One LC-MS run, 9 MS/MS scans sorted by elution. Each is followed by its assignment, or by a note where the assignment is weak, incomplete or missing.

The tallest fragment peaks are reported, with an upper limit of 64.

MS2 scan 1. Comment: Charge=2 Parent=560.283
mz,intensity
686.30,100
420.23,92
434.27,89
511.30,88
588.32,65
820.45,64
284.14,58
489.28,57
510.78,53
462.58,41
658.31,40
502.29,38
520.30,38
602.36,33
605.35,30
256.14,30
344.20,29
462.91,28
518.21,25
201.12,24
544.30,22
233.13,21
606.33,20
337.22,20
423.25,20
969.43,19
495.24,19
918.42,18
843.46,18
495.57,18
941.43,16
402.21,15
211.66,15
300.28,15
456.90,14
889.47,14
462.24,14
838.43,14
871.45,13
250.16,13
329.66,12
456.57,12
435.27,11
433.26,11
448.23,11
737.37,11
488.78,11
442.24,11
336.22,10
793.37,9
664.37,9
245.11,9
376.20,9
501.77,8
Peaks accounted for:
* 337.22 = y2
* 434.27 = y3
* 602.36 = y5
* 250.16 = b2
* 518.21 = b4
* 686.30 = b6
* 969.43 = b8
* 233.13 = b2-NH3
* 420.23 = b4-H3PO4
* 588.32 = b6-H3PO4
* 871.45 = b8-H3PO4
* 658.31 = a6
* 941.43 = a8
* 511.30 = prec-H3PO4 2+
Leading candidate: SR(+6)TS(ph)PAPWK(+4)
Probability correct: 0.85
Alternative assignments: SR(+6)T(ph)SPAPWK(+4) (0.15)
These differ only in where the modification sits.
Mods: a heavy SILAC label on R2, phosphorylation on S4 and a SILAC label on K9; Formula: C40[13C]6H69[2H]4N14O16P; Observed mass: 1118.551 Da

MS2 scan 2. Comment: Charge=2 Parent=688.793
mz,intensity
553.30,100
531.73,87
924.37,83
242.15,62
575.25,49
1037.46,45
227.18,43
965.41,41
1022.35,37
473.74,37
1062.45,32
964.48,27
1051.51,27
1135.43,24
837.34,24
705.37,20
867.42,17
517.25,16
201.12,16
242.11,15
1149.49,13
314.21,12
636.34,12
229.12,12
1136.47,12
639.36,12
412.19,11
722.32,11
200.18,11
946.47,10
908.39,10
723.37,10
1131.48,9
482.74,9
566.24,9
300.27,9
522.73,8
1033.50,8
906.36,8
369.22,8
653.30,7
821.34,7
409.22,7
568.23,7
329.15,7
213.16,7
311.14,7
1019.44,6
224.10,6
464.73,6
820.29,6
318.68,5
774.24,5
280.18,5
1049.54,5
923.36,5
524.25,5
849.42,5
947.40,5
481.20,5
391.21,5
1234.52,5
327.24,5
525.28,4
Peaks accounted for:
* 280.18 = y2
* 409.22 = y3
* 524.25 = y4
* 653.30 = y5
* 820.29 = y6
* 1022.35 = y8
* 1135.43 = y9
* 568.23 = y9 2+
* 1234.52 = y10
* 242.15 = b3
* 391.21 = y3-H2O
* 722.32 = y6-H3PO4
* 837.34 = y7-H3PO4
* 924.37 = y8-H3PO4
* 1037.46 = y9-H3PO4
Leading candidate: AAVLSDS(ph)EDEEK(+4)
Probability correct: 0.99
Mods: phosphorylation on S7 and a SILAC label on K12; Formula: C52H82[2H]4N13O28P; Observed mass: 1375.571 Da

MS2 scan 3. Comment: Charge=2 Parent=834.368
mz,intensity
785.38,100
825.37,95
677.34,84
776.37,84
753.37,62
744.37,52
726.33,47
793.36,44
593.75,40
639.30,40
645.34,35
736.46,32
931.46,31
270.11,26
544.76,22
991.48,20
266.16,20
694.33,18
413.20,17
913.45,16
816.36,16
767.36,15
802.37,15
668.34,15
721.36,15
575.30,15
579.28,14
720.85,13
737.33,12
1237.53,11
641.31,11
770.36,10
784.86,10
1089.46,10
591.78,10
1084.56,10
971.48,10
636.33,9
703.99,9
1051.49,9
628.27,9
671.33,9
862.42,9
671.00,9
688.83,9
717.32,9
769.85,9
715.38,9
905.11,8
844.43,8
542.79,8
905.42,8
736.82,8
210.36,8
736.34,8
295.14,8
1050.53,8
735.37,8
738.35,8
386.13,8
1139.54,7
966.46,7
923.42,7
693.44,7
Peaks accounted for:
* 266.16 = y2
* 413.20 = y3
* 639.30 = y5
* 591.78 = y9 2+
* 726.33 = y12 2+
* 769.85 = y13 2+
* 628.27 = b11 2+
* 575.30 = y5-CH4SO
* 1084.56 = y9-H3PO4
* 542.79 = y9-H3PO4 2+
* 677.34 = y12-H3PO4 2+
* 694.33 = y12-CH4SO 2+
* 717.32 = y12-H2O 2+
* 720.85 = y13-H3PO4 2+
* 844.43 = b8-H2O
* 931.46 = b9-H3PO4
* 1237.53 = b11-H2O
* 579.28 = b11-H3PO4 2+
* 785.38 = prec-H3PO4 2+
* 802.37 = prec-CH4SO 2+
* 825.37 = prec-H2O 2+
* 270.11 = internal PGD
Leading candidate: ESPGDLTR(+6)S(ph)PEM(ox)DK(+4)
Probability correct: 0.99
Mods: a heavy SILAC label on R8, phosphorylation on S9, oxidation on M12 and a SILAC label on K14; Formula: C57[13C]6H101[2H]4N18O30PS; Observed mass: 1666.721 Da

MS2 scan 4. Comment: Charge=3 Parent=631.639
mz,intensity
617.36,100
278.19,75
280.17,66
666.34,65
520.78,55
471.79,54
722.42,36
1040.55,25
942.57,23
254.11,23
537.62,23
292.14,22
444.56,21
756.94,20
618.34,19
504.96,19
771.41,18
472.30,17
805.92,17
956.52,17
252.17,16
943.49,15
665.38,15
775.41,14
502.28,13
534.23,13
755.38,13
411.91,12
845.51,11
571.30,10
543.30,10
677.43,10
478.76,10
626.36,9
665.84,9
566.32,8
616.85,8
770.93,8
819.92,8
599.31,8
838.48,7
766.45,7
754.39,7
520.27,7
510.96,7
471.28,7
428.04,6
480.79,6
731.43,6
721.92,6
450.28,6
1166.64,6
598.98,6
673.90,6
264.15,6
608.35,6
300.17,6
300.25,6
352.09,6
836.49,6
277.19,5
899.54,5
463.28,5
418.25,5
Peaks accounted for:
* 278.19 = y2
* 775.41 = y6
* 943.49 = y8
* 1040.55 = y9
* 520.78 = y9 2+
* 666.34 = y12 2+
* 771.41 = y14 2+
* 352.09 = b3
* 677.43 = y6-H3PO4
* 845.51 = y8-H3PO4
* 942.57 = y9-H3PO4
* 471.79 = y9-H3PO4 2+
* 617.36 = y12-H3PO4 2+
* 673.90 = y13-H3PO4 2+
* 722.42 = y14-H3PO4 2+
* 805.92 = y15-H3PO4 2+
* 254.11 = b3-H3PO4
* 755.38 = b8-H3PO4
* 598.98 = prec-H3PO4 3+
* 292.14 = internal PGH
* 502.28 = internal PLPGH
* 599.31 = prec-H3PO4 3+ M+1
Leading candidate: SPS(ph)PLPGHPPAPAR(+6)S(ph)PR(+6)
Probability correct: 0.80
Alternative assignments: S(ph)PSPLPGHPPAPAR(+6)S(ph)PR(+6) (0.15)
These differ only in where the modification sits.
Observed mass: 1891.895 Da

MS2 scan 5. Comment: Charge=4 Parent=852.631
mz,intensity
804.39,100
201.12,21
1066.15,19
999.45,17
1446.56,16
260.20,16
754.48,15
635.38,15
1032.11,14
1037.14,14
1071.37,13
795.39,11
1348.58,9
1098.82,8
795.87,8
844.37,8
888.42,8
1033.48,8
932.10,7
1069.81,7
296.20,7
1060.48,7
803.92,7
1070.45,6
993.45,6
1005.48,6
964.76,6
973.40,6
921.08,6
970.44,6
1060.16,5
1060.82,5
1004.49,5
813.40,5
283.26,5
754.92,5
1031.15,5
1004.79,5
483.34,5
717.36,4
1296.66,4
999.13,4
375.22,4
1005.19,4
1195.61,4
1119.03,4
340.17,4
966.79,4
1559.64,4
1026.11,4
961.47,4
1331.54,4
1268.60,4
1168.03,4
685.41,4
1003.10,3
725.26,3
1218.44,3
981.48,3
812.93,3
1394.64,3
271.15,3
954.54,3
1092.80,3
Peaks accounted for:
* 283.26 = y2
* 483.34 = y4
* 954.54 = y8
* 1394.64 = y12
* 1168.03 = y21 2+
* 921.08 = y24 3+
* 964.76 = y25 3+
* 1003.10 = y26 3+
* 1032.11 = y27 3+
* 1069.81 = y28 3+
* 1098.82 = y29 3+
* 201.12 = b2
* 1195.61 = y11-H3PO4
* 1296.66 = y12-H3PO4
* 717.36 = y13-H3PO4 2+
* 961.47 = y18-H3PO4 2+
* 1119.03 = y21-H3PO4 2+
* 296.20 = b3-H2O
Leading candidate: ISLSDMPR(+6)S(ph)PMSTNSSVHTGS(ph)DVEQDAEK(+4)K(+4)
Probability correct: 0.55
Alternative assignments: ISLS(ph)DMPR(+6)SPMSTNSSVHTGS(ph)DVEQDAEK(+4)K(+4) (0.10); ISLSDMPR(+6)S(ph)PMSTNSSVHT(ph)GSDVEQDAEK(+4)K(+4) (0.05); ISLSDMPR(+6)SPMS(ph)TNSSVHTGS(ph)DVEQDAEK(+4)K(+4) (0.05); something else (0.25)
These differ only in where the modification sits.
Observed mass: 3406.495 Da

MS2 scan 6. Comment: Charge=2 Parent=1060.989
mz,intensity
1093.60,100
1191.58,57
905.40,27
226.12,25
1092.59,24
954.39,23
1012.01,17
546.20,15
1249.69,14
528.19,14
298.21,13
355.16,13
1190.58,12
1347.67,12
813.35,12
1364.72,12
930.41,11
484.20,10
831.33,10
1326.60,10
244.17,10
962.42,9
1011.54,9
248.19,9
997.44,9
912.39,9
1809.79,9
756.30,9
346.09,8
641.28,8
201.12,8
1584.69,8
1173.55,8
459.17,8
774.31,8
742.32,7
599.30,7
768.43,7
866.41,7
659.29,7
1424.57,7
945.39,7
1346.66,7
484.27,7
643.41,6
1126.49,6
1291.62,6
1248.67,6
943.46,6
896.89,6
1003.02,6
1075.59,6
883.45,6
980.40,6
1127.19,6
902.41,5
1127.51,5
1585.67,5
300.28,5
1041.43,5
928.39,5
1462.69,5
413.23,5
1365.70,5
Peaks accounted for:
* 866.41 = y7
* 1191.58 = y10
* 1347.67 = y12
* 1462.69 = y13
* 201.12 = b2
* 546.20 = b5
* 659.29 = b6
* 774.31 = b7
* 831.33 = b8
* 930.41 = b9
* 1326.60 = b13
* 768.43 = y7-H3PO4
* 883.45 = y8-H3PO4
* 1093.60 = y10-H3PO4
* 1173.55 = y10-H2O
* 1249.69 = y12-H3PO4
* 1364.72 = y13-H3PO4
* 528.19 = b5-H2O
* 641.28 = b6-H2O
* 756.30 = b7-H2O
* 912.39 = b9-H2O
* 902.41 = a9
* 1012.01 = prec-H3PO4 2+
* 346.09 = internal DDD
* 459.17 = internal LDDD
Leading candidate: SLDDDLDGVPLDATEDS(ph)K(+4)K(+4)
Probability correct: 0.80
Alternative assignments: SLDDDLDGVPLDAT(ph)EDSK(+4)K(+4) (0.20)
These differ only in where the modification sits.
Observed mass: 2119.963 Da

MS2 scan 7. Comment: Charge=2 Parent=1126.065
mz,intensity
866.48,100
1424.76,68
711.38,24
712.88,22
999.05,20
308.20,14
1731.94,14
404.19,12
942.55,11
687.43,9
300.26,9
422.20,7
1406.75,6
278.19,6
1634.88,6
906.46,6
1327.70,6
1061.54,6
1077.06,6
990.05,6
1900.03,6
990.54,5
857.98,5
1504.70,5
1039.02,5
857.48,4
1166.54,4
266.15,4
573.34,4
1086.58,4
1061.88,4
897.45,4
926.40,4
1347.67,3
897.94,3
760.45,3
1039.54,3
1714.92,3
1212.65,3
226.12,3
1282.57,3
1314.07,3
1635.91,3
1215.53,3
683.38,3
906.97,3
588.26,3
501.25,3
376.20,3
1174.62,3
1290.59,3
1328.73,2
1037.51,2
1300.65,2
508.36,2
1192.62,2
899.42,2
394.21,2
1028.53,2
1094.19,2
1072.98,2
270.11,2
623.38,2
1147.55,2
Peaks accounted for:
* 278.19 = y2
* 687.43 = y6
* 942.55 = y9
* 1327.70 = y14
* 1424.76 = y15
* 712.88 = y15 2+
* 1634.88 = y17
* 1731.94 = y18
* 866.48 = y18 2+
* 1900.03 = y20
* 999.05 = y21 2+
* 573.34 = y5-NH3
* 1212.65 = y13-H2O
* 1406.75 = y15-H2O
* 1714.92 = y18-NH3
* 857.48 = y18-H2O 2+
* 857.98 = y18-NH3 2+
* 990.05 = y21-H2O 2+
* 990.54 = y21-NH3 2+
* 422.20 = b5-H3PO4
* 226.12 = internal PQ
* 266.15 = internal PPA
* 308.20 = internal PPL
Leading candidate: S(ph)SPPAPPLPPGSGSPGTPQALPR(+6)
Probability correct: 0.55
Alternative assignments: SS(ph)PPAPPLPPGSGSPGTPQALPR(+6) (0.35)
These differ only in where the modification sits.
Observed mass: 2250.115 Da

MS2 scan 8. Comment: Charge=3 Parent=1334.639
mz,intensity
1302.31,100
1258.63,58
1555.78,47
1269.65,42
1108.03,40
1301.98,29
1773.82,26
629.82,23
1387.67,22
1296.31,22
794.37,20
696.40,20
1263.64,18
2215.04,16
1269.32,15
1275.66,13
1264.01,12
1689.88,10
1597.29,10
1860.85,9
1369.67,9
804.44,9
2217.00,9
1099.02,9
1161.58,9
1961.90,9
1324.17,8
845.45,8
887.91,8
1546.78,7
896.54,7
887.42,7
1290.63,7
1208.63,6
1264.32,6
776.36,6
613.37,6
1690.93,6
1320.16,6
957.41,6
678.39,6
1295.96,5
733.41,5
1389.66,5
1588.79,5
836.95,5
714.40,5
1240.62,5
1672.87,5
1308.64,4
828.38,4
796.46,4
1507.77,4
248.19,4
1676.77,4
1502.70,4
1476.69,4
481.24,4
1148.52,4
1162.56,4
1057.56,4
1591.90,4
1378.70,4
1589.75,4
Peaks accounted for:
* 733.41 = y6
* 804.44 = y7
* 1161.58 = y10
* 1258.63 = y11
* 629.82 = y11 2+
* 1387.67 = y12
* 1502.70 = y13
* 1589.75 = y14
* 1676.77 = y15
* 1773.82 = y16
* 887.42 = y16 2+
* 1860.85 = y17
* 1961.90 = y18
* 2215.04 = y21
* 1108.03 = y21 2+
* 1320.16 = y25 2+
* 1555.78 = y29 2+
* 1476.69 = b12
* 1240.62 = y11-H2O
* 1369.67 = y12-H2O
* 1099.02 = y21-H2O 2+
* 1546.78 = y29-H2O 2+
* 1597.29 = y30-H3PO4 2+
* 481.24 = b5-H3PO4
* 613.37 = b6-H3PO4
* 794.37 = b7-H3PO4
* 1378.70 = b12-H3PO4
* 1689.88 = b15-H3PO4
* 845.45 = b15-H3PO4 2+
* 1301.98 = prec-H3PO4 3+
* 1302.31 = prec-H3PO4 3+ M+1
Leading candidate: NS(ph)PVTK(+4)T(ph)PPR(+6)DLPTIPGVTSPSSDEPPMEASQSHLR(+6)
Probability correct: 0.80
Alternative assignments: NSPVT(ph)K(+4)T(ph)PPR(+6)DLPTIPGVTSPSSDEPPMEASQSHLR(+6) (0.05)
These differ only in where the modification sits.
Observed mass: 4000.895 Da

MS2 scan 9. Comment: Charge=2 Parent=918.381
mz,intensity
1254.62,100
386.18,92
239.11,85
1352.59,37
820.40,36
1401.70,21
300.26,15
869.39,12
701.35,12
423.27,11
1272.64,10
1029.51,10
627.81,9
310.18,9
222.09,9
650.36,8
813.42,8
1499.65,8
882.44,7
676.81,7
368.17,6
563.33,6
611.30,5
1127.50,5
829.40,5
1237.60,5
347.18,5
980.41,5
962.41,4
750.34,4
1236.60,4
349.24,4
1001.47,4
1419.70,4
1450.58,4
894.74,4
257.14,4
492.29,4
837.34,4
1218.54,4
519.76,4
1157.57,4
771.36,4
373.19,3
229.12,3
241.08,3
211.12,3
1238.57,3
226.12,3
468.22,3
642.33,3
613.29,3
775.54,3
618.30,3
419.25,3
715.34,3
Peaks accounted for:
* 310.18 = y2
* 423.27 = y3
* 1450.58 = y11
* 239.11 = b2
* 386.18 = b3
* 611.30 = b5
* 492.29 = y4-H3PO4
* 563.33 = y5-H3PO4
* 650.36 = y6-H3PO4
* 813.42 = y7-H3PO4
* 980.41 = y8-H3PO4
* 1352.59 = y11-H3PO4
* 676.81 = y11-H3PO4 2+
* 750.34 = y12-H3PO4 2+
* 368.17 = b3-H2O
* 211.12 = a2
* 869.39 = prec-H3PO4 2+
* 226.12 = internal PQ
Leading candidate: THFPQFS(ph)YSAS(ph)IR(+6)E
Probability correct: 0.85
Alternative assignments: something else (0.15)
Mods: phosphorylation on S7, phosphorylation on S11 and a heavy SILAC label on R13; Formula: C70[13C]6H110N20O29P2; Observed mass: 1834.747 Da

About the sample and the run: The sample analysed here came from Homo sapiens. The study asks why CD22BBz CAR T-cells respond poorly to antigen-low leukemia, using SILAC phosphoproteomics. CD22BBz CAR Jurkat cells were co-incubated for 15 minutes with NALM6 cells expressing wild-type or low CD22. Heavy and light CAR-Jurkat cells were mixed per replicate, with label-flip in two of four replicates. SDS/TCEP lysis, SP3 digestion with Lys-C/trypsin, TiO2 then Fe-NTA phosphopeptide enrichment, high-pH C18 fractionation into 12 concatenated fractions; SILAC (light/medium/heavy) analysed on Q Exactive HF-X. The sample: strain: Jurkat (CD22BBz CAR clone) co-incubated with NALM6; material: cells; time: 15 min co-incubation; extract: phosphopeptides (TiO2 and Fe-NTA enrichment); fraction: high pH fraction 5. Protease used: trypsin. Instrument used: Q Exactive HF-X. Fragmentation used: HCD.